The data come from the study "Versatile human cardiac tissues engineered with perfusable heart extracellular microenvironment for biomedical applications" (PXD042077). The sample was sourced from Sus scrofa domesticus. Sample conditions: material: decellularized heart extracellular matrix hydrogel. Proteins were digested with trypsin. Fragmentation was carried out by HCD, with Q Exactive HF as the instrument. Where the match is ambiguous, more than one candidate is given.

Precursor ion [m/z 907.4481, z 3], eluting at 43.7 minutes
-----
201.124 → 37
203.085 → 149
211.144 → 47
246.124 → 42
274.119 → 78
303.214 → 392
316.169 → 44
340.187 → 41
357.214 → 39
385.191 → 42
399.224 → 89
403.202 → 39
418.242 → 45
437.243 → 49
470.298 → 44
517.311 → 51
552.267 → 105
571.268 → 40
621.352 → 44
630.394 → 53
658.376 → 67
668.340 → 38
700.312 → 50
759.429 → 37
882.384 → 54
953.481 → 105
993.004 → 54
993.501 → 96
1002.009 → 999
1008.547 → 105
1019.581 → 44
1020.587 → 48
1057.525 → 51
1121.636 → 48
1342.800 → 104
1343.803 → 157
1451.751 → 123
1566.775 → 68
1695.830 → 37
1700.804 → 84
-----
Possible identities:
#1 AMLSWEPPLEDGGSEITNYIVDKR | almost certain, 99%
Bond coverage: 14 of 23
Neutral mass: 2719.322 Da
Residues the ladder does not order: A1-M2, W5-E6, P8-L9, G12-E15, T17-Y19, K23-R24
Ions assigned:
-----
201.124 → 37 "int. LS"
203.085 → 149 "b2+"
211.144 → 47 "int. PL"
246.124 → 42 "int. SW-CO"
274.119 → 78 "int. SW"
303.214 → 392 "y2+"
316.169 → 44 "b3+"
340.187 → 41 "int. PLE"
357.214 → 39 "none"
385.191 → 42 "b4-H2O+"
399.224 → 89 "none"
403.202 → 39 "b4+"
418.242 → 45 "y3+"
437.243 → 49 "int. EPPL"
470.298 → 44 "none"
517.311 → 51 "y4+"
552.267 → 105 "int. PPLED"
571.268 → 40 "b5-H2O+"
621.352 → 44 "none"
630.394 → 53 "y5+"
658.376 → 67 "none"
668.340 → 38 "none"
700.312 → 50 "b6-H2O+"
759.429 → 37 "none"
882.384 → 54 "none"
953.481 → 105 "y17++"
993.004 → 54 "y18-H2O++"
993.501 → 96 "y18-NH3++"
1002.009 → 999 "y18++"
1008.547 → 105 "y8+"
1019.581 → 44 "none"
1020.587 → 48 "none"
1057.525 → 51 "y19-H2O++"
1121.636 → 48 "y9+"
1342.800 → 104 "none"
1343.803 → 157 "none"
1451.751 → 123 "y13+"
1566.775 → 68 "y14+"
1695.830 → 37 "y15+"
1700.804 → 84 "none"
-----